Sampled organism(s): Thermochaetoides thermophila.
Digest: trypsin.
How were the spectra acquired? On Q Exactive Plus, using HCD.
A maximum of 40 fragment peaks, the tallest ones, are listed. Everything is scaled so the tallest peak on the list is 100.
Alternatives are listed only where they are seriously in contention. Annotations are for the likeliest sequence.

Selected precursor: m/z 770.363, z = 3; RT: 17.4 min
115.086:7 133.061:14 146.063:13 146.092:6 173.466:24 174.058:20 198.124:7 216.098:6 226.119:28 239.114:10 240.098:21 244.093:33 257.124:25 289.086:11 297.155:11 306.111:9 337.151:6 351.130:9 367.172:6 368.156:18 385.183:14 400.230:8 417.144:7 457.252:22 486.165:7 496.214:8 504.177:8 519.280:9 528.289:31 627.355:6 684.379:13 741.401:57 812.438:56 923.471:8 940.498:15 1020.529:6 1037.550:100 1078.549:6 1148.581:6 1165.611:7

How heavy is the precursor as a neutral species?
2308.067 Da; that is (m/z − 1.00728) times 3.

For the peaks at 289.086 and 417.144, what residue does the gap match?
The two peaks differ by 128.058; this matches glutamine (Q), residue mass 128.059.

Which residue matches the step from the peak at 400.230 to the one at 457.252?
Observed difference: 57.022. Matching residue: glycine (G). Residue mass: 57.021.

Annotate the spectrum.
mz,ion
400.230,y4
457.252,y5 +G
528.289,y6 +A
627.355,y7 +V
684.379,y8 +G
741.401,y9 +G
812.438,y10 +A
940.498,y11 +Q
1037.550,y12 +P
519.280,y12++
1165.611,y13 +Q
174.058,b1 +[Acetyl]-M
289.086,b2 +D
417.144,b3 +Q
504.177,b4 +S
923.471,y11-NH3
1020.529,y12-NH3
1148.581,y13-NH3
486.165,b4-H2O
146.063,a1
198.124,int(QP-CO)
216.098,int(QS)
226.119,int(QP)
244.093,int(DQ)
257.124,int(QQ)
297.155,int(PQA)
385.183,int(QQQ)

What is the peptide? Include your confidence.
[Acetyl]-MDQSQQQQQQPQAGGVAGPAGR
Confidence: confident, 99%
Other contenders: none close

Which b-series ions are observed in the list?
b1, b2, b3 and b4.